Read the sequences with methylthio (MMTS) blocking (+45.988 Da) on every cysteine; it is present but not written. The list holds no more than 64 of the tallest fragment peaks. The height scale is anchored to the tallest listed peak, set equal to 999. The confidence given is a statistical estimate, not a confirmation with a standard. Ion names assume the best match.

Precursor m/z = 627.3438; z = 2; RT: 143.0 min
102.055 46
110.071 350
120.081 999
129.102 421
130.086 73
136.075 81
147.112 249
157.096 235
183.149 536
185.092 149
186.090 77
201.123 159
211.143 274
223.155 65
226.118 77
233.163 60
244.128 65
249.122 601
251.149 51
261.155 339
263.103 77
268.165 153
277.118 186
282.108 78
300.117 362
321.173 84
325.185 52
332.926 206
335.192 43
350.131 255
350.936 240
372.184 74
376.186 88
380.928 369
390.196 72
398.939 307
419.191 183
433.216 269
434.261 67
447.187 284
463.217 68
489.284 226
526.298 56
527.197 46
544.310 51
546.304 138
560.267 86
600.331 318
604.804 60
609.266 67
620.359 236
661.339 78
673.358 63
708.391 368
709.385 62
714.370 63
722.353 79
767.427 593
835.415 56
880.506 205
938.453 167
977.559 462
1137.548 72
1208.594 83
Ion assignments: immonium E = 102.055, immonium F = 120.081, y1-H2O+ = 129.102, y1-NH3+ = 130.086, y1+ = 147.112, a2+ = 249.122, b2+ = 277.118, y3+ = 321.173, y4+ = 434.261, y9++ = 489.284, int(PLFSV) = 544.310, y6+ = 620.359, y7+ = 767.427, y8+ = 880.506, y9+ = 977.559
Ranked matches:
* FEPLFSVISSK [99%]
Modified residues: none
Molecular formula: C60H92N12O17
Monoisotopic mass: 1252.6703 Da
Explained intensity: 37%
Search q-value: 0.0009
Protein: Serine/threonine-protein kinase TOR1 (TOR1, P35169)
Organism: Saccharomyces cerevisiae
Observed mass: 1252.673 Da
Stretches of unproven order: F1-E2, S6-V7

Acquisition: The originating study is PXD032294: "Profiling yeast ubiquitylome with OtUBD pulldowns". The analysed material came from Saccharomyces cerevisiae. The protein sample was treated with trypsin for digestion. Tandem mass spectra were obtained on Q Exactive.